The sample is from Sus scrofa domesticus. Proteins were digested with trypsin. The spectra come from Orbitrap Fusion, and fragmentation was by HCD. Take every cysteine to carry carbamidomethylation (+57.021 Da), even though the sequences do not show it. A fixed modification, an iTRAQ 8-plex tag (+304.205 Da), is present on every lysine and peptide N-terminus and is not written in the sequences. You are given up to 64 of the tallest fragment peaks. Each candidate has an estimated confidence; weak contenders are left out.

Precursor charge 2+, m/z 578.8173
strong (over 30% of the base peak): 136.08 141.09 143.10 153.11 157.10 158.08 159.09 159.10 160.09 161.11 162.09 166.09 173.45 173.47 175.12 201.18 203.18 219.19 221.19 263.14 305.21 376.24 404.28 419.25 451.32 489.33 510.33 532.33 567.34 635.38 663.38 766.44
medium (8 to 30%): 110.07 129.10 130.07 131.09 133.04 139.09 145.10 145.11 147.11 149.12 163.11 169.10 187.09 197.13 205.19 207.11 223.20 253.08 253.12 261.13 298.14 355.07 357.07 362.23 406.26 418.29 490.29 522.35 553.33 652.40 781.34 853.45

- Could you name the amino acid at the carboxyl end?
  Residue: phenylalanine (F).

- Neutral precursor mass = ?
  Applying (m/z − 1.00728) × 2 yields 1155.620 Da.

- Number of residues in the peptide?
  The peptide has 8 residues.

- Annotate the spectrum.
  y1 (166.09) | y2 (253.12) | b1 (404.28) | b3 (532.33) | b4 (663.38) | a4 (635.38)

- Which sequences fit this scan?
  VAGMLQSF, 95%

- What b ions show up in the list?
  b1, b3 and b4.

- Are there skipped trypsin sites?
  No site was missed.

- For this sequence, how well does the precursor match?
  The error is -5.6 ppm, given a calculated m/z of 578.8205.

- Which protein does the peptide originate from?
  NADH-ubiquinone oxidoreductase 75 kDa subunit, mitochondrial (NDUFS1, A0A8D1AAL8), residues 348 to 355; the same sequence is also encoded elsewhere (other genes: 2).